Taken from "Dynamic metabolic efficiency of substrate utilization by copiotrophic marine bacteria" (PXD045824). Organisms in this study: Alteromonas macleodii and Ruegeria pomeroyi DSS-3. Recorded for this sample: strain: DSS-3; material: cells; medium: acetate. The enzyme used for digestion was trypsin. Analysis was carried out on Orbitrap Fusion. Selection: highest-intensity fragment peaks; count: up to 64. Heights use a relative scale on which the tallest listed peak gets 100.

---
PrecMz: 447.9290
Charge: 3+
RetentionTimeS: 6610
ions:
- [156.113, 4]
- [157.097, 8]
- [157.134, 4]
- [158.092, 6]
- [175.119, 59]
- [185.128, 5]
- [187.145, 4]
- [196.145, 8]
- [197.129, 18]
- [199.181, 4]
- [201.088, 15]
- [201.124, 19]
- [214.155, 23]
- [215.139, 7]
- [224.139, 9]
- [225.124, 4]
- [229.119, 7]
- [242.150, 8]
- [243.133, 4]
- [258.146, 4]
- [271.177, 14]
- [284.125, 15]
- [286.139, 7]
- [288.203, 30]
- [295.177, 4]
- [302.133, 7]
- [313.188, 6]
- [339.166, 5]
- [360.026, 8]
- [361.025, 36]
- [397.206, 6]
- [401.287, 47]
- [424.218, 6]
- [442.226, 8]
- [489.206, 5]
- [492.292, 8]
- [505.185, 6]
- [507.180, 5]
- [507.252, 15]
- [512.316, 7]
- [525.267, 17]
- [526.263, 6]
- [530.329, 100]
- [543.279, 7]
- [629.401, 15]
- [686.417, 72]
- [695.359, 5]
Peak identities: y1 +R (175.119), y2 +L (288.203), y3 +L (401.287), y4 +E (530.329), y5 +V (629.401), y6 +G (686.417), b2 +QL (242.150), b3 +A (313.188), b4 +E (442.226), b5 +T (543.279), y1-17 (158.092), y2-17 (271.177), y4-18 (512.316), b2-18 (224.139), b2-17 (225.124), b3-18 (295.177), b4-18 (424.218), b5-18 (525.267), a2 (214.155), internal-GV (157.097), internal-LA-28 (157.134), internal-LA (185.128), internal-TL-28 (187.145), internal-TL-18 (197.129), internal-AE (201.088), internal-VE-28 (201.124), internal-TL (215.139), internal-VE (229.119), internal-EL (243.133), internal-AET-18 (284.125), internal-GVE (286.139), internal-AET (302.133)
Proposed sequence: QLAETLGVELLR (prob. 99%)
PTMs: none
Chemical formula: C59H104N16O19
Calculated mass: 1340.7664 Da
Precursor mass error: -0.9 ppm
Share of listed intensity explained: 82%
Bonds covered: 10 of 11
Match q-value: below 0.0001
Organism: Ruegeria pomeroyi
Order taken from the database: Q1-L2